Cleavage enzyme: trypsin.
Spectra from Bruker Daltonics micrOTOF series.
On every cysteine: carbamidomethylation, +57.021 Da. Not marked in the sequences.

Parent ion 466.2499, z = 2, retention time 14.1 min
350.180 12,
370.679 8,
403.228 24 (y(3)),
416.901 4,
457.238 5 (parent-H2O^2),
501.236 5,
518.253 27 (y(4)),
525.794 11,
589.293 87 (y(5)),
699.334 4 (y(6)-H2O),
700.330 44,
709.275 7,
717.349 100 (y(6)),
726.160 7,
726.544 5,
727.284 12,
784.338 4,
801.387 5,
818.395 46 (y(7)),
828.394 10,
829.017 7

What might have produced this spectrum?
LTQADIDR, probability 99%

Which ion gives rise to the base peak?
m/z 717.349 is labelled y(6), which refers to the last 6 residues (QADIDR), charge 1+.